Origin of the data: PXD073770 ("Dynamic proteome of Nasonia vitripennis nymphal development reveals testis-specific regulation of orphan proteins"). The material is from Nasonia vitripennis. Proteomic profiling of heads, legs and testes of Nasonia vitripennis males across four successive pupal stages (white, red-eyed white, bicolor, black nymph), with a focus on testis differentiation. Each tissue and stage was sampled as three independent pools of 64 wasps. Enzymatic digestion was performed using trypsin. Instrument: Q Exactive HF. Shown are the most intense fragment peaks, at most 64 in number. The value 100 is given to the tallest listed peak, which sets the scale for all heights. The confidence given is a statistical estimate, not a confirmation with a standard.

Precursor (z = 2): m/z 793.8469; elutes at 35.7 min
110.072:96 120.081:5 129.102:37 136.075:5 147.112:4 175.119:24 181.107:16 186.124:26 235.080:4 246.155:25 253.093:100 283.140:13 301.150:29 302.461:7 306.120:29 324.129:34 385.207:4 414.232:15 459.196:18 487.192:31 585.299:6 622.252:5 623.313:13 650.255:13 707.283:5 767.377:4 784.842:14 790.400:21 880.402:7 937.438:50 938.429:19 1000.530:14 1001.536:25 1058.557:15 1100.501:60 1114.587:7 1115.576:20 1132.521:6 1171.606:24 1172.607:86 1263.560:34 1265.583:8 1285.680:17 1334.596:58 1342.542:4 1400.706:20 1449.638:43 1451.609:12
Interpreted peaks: 175.119 y(1) +R, 246.155 y(2) +A, 623.313 y(5) +TFE, 937.438 y(8) +GQE, 1100.501 y(9) +Y, 1263.560 y(10) +Y, 1334.596 y(11) +A, 253.093 b(2) +HD, 324.129 b(3) +A, 487.192 b(4) +Y, 650.255 b(5) +Y, 707.283 b(6) +G, 235.080 b(2)-18, 306.120 b(3)-18, 459.196 a(4), 784.842 p-18^2, 110.072 immonium H, 120.081 immonium F, 136.075 immonium Y
Potential peptides: {"HDAYYGQETFEAR": 0.99}
Elemental formula: C70H95N19O24 | Cleavages seen: 8 of 12 | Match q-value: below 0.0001 | Observed mass: 1585.679 Da | Residues whose order the peaks leave open: H1-D2, Q7-E8, T9-E11
Likely co-fragmented peptide: GKDIGGGPISSAQLER, charge 2, m/z 792.92; its peaks: 186.124 b(2), 301.150 b(3), 414.232 b(4), 585.299 b(7), 790.400 y(7), 1114.587 y(11), 1171.606 y(12)